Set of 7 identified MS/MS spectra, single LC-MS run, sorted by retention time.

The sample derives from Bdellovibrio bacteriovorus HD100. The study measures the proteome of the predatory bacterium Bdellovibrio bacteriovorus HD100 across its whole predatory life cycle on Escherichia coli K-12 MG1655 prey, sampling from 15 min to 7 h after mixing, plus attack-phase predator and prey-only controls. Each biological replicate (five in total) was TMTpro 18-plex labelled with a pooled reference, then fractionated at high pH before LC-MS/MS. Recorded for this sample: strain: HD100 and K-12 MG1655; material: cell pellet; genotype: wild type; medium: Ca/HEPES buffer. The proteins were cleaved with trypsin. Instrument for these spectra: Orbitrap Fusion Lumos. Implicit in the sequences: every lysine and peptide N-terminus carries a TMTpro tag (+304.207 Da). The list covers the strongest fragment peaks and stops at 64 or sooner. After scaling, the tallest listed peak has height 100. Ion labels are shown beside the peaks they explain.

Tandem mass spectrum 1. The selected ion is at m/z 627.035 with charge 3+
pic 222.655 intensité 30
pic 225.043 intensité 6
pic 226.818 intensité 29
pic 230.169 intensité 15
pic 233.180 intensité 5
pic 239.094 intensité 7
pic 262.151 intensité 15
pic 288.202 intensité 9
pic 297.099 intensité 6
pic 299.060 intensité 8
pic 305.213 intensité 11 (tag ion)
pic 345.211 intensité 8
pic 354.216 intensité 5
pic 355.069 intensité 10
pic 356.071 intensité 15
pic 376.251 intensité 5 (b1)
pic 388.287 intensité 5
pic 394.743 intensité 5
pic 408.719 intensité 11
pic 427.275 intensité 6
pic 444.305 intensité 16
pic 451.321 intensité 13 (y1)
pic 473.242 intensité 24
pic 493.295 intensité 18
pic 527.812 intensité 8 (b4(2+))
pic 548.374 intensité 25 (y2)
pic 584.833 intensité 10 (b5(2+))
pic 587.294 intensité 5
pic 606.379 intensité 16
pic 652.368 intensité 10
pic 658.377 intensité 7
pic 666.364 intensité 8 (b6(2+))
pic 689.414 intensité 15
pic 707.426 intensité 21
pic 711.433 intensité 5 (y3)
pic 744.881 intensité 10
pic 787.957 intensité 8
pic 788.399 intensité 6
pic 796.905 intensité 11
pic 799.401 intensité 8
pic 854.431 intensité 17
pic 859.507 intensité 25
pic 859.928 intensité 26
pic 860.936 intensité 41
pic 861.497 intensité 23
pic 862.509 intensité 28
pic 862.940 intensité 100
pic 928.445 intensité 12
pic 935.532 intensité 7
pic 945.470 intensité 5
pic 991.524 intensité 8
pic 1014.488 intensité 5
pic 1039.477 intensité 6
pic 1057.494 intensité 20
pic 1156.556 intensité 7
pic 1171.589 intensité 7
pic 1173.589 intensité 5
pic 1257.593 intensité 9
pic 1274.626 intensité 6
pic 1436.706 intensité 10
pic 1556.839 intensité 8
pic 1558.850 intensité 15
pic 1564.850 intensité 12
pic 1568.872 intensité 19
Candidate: AMKDNYPK
Confidence: 90%
Alternative assignments: nothing close
Apparently also in the isolation window: STLTVEEEQDRLR/3 at m/z 627.34, with y2 288.202, y3 444.305, b2 493.295, b3 606.379, b4 707.426, b6 935.532, y7 945.470, y9 1173.589, y10 1274.626, b10 1436.706

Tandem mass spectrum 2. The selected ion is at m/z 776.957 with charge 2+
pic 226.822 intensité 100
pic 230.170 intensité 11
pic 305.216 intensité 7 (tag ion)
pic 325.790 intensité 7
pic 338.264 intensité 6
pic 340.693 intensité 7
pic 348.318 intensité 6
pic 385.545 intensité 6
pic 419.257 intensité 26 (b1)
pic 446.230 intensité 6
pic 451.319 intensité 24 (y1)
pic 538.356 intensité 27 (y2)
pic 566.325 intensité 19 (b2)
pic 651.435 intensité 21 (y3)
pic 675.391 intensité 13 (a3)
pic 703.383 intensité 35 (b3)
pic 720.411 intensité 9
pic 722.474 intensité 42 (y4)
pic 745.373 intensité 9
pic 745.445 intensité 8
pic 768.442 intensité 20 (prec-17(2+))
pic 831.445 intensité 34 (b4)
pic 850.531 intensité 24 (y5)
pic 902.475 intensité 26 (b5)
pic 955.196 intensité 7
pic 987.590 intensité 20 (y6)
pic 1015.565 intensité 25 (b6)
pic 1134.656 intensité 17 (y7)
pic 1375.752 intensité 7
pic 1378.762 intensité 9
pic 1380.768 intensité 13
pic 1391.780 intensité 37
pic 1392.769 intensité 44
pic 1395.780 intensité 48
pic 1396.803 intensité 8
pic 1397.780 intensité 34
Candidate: NFHQALSK
Confidence: 99%
Alternative assignments: nothing close

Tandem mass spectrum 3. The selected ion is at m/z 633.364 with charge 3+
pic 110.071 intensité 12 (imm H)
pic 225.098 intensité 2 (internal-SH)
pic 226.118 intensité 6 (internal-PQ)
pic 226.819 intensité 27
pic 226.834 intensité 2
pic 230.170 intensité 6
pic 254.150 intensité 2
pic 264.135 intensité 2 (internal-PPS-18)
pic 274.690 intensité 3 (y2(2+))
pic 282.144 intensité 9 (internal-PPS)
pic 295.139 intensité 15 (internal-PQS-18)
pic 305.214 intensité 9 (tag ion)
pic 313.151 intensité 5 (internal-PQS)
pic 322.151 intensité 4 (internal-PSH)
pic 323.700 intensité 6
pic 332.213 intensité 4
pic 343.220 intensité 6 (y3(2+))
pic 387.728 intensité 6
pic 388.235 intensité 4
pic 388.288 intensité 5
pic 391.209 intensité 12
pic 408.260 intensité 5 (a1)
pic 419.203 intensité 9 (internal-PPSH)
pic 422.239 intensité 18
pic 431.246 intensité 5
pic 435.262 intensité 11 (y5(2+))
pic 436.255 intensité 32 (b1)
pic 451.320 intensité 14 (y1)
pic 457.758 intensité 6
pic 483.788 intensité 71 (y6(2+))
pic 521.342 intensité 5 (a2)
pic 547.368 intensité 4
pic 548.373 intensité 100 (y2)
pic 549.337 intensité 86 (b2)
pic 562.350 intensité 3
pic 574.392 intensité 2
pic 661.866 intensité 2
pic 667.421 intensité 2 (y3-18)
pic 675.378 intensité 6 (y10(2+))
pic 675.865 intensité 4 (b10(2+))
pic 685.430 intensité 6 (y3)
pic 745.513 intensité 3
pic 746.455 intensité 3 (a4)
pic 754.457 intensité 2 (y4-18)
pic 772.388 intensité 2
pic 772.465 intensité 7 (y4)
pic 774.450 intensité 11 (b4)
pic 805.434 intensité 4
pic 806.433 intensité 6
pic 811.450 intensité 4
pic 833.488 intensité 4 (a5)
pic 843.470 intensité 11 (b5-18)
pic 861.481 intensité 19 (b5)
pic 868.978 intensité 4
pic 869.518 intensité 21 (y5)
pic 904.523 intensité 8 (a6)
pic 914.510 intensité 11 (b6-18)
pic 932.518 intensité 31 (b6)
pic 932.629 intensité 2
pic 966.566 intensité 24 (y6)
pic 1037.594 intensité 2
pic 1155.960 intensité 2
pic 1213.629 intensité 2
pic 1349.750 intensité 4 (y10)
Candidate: MLPQSAPPSHPK
Confidence: 99%
Alternative assignments: nothing close

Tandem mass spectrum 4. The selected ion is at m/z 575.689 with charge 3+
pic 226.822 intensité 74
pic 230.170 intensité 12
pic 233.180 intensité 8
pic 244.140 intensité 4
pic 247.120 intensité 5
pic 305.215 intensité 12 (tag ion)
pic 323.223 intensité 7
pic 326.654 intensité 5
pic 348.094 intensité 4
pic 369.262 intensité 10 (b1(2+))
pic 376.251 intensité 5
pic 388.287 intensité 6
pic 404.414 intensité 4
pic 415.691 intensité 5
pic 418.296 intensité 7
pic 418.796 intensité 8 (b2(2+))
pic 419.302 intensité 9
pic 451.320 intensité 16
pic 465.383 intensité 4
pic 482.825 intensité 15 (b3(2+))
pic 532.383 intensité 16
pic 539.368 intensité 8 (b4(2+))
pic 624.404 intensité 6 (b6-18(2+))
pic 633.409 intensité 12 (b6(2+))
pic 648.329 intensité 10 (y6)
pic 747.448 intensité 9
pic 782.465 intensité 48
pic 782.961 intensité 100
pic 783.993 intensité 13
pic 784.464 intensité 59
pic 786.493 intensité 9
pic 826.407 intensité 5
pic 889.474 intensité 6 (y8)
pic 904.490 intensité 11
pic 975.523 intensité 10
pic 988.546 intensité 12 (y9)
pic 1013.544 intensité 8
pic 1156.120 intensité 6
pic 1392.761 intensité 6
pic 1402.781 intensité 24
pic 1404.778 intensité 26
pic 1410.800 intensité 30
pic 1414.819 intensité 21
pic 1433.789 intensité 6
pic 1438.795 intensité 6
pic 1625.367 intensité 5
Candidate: KVQLTSVGER
Confidence: 90%
Alternative assignments: nothing close

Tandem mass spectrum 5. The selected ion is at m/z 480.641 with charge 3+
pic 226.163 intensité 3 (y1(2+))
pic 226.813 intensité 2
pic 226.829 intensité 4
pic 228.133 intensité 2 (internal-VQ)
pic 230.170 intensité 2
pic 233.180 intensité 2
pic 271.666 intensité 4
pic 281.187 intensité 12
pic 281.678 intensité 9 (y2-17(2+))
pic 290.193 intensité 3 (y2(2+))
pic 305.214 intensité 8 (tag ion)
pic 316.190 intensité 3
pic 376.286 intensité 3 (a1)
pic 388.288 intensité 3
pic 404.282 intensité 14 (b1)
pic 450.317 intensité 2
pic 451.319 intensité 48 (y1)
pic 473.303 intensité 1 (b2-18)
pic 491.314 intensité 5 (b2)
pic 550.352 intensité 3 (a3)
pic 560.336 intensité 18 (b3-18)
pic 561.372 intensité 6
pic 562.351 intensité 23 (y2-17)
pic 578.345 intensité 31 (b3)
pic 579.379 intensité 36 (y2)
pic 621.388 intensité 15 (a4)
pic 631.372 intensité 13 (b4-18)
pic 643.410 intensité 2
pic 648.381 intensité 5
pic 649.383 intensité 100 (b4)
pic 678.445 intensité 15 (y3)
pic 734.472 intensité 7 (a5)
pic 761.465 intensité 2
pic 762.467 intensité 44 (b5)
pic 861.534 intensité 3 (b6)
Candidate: VSSAIVQK
Confidence: 99%
Alternative assignments: nothing close

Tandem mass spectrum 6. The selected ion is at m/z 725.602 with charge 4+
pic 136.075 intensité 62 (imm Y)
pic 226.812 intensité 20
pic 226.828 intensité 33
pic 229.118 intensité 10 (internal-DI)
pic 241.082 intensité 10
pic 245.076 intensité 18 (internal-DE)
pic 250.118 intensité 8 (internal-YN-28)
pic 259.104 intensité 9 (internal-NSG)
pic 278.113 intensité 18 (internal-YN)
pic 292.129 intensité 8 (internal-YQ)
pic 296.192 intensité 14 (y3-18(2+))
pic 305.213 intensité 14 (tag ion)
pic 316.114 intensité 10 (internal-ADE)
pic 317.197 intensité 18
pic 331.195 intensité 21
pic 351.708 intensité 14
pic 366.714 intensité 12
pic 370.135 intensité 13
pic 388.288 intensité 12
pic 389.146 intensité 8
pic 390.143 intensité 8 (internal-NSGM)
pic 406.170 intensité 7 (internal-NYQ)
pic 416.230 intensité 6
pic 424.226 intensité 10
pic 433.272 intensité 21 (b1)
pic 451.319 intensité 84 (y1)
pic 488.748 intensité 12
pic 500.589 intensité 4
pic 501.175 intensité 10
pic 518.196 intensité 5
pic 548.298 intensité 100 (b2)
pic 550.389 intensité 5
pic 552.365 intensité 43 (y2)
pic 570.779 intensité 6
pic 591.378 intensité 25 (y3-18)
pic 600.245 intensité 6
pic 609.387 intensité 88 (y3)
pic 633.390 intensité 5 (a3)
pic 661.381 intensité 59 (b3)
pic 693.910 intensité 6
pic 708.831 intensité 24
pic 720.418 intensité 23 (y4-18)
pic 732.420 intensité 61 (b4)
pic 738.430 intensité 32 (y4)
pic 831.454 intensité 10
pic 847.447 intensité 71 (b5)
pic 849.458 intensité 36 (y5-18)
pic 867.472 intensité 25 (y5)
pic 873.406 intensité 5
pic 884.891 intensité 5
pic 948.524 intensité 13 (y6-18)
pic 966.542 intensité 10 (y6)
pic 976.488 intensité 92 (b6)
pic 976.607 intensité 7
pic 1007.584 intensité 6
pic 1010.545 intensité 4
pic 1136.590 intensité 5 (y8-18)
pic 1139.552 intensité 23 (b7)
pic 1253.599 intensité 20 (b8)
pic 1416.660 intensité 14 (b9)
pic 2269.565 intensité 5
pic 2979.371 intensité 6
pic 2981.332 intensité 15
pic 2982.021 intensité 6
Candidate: QDIADEYNYQNSGMVEEGTK
Confidence: 99%
Alternative assignments: nothing close

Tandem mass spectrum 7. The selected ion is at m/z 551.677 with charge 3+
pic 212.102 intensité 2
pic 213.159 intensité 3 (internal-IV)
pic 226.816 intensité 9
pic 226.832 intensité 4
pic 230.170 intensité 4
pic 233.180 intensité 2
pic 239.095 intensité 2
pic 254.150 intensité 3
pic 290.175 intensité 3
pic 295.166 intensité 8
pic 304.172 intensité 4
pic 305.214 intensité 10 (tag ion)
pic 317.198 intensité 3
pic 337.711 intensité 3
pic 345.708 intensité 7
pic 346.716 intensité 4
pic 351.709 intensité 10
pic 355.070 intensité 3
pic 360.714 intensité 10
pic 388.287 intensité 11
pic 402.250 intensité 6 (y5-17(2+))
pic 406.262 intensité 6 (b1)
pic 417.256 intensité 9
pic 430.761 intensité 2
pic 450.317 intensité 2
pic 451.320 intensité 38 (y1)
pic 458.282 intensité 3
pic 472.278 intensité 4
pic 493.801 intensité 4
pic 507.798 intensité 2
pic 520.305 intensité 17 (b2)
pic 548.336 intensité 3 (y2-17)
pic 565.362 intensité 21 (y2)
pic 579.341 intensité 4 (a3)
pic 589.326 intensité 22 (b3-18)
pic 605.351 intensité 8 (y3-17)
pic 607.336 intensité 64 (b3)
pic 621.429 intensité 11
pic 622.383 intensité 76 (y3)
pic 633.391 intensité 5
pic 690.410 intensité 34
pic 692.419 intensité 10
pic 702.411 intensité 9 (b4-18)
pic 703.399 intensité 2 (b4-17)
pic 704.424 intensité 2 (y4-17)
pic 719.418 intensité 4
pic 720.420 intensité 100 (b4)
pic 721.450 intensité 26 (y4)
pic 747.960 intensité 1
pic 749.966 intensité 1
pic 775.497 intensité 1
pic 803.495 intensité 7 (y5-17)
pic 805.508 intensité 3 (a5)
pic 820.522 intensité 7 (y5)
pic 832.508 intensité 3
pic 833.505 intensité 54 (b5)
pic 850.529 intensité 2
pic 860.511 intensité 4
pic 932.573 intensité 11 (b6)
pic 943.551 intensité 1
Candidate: TNSIIVVGNK
Confidence: 99%
Alternative assignments: nothing close